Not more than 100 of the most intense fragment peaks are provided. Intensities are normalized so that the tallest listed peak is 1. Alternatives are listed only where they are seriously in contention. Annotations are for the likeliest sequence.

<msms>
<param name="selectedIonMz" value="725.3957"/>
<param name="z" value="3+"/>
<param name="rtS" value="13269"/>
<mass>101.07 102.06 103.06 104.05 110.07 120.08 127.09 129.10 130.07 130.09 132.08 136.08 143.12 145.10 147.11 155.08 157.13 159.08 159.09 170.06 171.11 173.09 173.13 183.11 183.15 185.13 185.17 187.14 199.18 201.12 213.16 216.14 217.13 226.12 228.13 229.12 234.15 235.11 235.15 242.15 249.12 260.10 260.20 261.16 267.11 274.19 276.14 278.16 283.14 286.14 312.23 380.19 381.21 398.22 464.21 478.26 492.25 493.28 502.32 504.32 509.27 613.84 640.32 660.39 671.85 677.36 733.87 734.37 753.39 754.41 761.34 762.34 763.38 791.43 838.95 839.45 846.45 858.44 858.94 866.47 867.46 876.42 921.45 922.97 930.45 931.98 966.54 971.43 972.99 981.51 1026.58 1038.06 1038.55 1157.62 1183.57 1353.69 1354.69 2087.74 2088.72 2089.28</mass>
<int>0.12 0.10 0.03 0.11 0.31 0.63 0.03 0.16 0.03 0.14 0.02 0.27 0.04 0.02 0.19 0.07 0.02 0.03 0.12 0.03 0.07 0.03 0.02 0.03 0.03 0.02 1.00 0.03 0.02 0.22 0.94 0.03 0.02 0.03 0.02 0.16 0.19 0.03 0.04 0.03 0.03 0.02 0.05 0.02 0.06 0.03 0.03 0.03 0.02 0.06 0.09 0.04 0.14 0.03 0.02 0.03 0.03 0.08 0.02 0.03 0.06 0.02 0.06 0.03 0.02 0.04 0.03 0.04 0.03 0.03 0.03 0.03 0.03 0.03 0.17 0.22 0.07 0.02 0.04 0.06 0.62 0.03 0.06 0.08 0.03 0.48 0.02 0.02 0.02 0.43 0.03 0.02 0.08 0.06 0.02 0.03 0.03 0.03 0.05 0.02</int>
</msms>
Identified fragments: 101.07 imm. Q; 102.06 imm. E; 104.05 imm. M; 120.08 imm. F; 127.09 GP-CO internal; 129.10 y1-H2O; 130.09 y1-NH3; 147.11 y1; 155.08 GP internal; 173.13 SL-CO internal; 183.11 SL-H2O internal; 185.17 a2; 201.12 SL internal; 213.16 b2; 216.14 y2-H2O; 228.13 LN internal; 229.12 VE internal; 234.15 y2; 235.11 FS internal; 276.14 QF internal; 286.14 VEG internal; 312.23 b3; 381.21 y3; 492.25 y4-NH3; 509.27 y4; 640.32 y5; 838.95 y14²⁺; 839.45 y14²⁺ iso1; 858.94 y15-NH3²⁺; 867.46 y15²⁺; 922.97 y16-H2O²⁺; 931.98 y16²⁺; 981.51 y17²⁺; 1038.06 y18²⁺
Best candidate: VLVEGPLNNLRESLMQFSK
Reliability: 99%
Alternatives: none in contention
PTMs: none
Elemental formula: C96H160N26O29S
Intensity explained: 71%
Backbone bonds with an ion: 10 of 18
Source protein: Regulator of nonsense transcripts 1 (UPF1, Q92900)
Position in protein: 908-926
Precursor neutral mass: 2173.165 Da
Stretches of unproven order: P6-L14

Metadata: The sample originates from Homo sapiens. Conditions of this sample: material: cells; extract: HLA class I bound peptides (immunoprecipitation); fraction: SCX fraction 3. Fragmentation mode: HCD.